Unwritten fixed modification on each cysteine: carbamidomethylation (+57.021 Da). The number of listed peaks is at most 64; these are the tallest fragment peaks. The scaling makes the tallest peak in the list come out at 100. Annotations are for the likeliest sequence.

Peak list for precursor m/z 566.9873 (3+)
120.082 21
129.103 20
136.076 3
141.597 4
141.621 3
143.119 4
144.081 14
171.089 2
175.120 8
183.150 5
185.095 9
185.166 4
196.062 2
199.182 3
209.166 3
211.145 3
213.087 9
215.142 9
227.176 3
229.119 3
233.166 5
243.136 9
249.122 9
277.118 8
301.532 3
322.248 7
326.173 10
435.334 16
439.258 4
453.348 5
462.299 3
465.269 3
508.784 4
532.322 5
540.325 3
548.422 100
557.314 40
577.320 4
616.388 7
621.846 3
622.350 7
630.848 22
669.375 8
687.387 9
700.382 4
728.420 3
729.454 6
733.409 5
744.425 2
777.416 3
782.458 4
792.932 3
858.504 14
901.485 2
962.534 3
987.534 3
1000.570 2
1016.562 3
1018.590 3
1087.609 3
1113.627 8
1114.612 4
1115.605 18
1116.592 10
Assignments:
y1 +R 175.120
y4 +SQK[Methyl] 532.322
y5 +H 669.375
y6 +I 782.458
y7++ +F 465.269
y8 +S 1016.562
y8++ 508.784
y9 +P 1113.627
y9++ 557.314
y10++ +F 630.848
y11++ +L 687.387
b2 +DP 213.087
b3 +I 326.173
b4 +L 439.258
y10-H2O++ 621.846
a2 185.095
imm. F 120.082
Proposed peptides:
  DPILFPSFIHSQK[Methyl]R - 0.85
Share of listed intensity explained: 32%; Precursor neutral mass: 1697.940 Da; Residues whose order the peaks leave open: D1-P2, S11-K13

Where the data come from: In terms of species, the sample is from Homo sapiens. The sample: material: kidney biopsy, formalin-fixed paraffin-embedded; clinical group: focal segmental glomerulosclerosis (children). Digestion was done with trypsin. The fragmentation method was HCD, and the measurements were made on Q Exactive HF.